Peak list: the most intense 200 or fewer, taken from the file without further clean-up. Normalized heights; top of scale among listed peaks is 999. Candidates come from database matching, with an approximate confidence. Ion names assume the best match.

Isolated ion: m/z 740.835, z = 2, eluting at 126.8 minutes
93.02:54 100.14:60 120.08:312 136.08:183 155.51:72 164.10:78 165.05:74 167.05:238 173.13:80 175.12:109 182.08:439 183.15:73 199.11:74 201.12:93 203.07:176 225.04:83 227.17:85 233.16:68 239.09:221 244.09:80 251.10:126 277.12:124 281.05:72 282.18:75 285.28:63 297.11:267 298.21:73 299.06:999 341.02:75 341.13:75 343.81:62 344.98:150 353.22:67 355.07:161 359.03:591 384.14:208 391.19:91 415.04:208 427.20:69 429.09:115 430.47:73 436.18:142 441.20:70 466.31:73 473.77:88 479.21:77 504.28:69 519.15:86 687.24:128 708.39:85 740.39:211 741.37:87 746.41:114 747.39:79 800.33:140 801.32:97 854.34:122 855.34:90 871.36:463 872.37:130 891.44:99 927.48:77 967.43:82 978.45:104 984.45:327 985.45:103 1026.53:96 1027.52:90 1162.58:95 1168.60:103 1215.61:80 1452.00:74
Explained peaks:
mz,ion
182.08,y1 +Y
297.11,y2 +D
384.14,y3 +S
244.09,b2 +NE
519.15,b4 +C(cam)D
687.24,b6 +PA
800.33,b7 +L
871.36,b8 +A
984.45,b9 +L
479.21,y4-H2O
854.34,b8-NH3
967.43,b9-NH3
282.18,int PAL
298.21,int LAL
353.22,int PALA
136.08,immonium Y
855.34,b8-NH3 iso1
872.37,b8 iso1
985.45,b9 iso1
First choice: NEC(cam)DPALALLSDY (0.99)
PTMs: carbamidomethylation on C3
Chemical formula: C63H97N15O24S
Calculated mass: 1479.6552 Da
Bond coverage: 9 of 12
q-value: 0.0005
Termini: one end was not made by the enzyme
Residues whose order the peaks leave open: N1-E2, C3-D4, P5-A6

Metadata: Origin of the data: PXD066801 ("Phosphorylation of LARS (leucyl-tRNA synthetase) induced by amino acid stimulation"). This sample is of Homo sapiens origin. Sample conditions: strain: HEK293T; material: cells; genotype: overexpression of FLAG-tagged LARS; extract: anti-FLAG affinity purification, in-gel digest of LARS band. The enzyme used for digestion was trypsin. Acquisition instrument: Orbitrap Eclipse.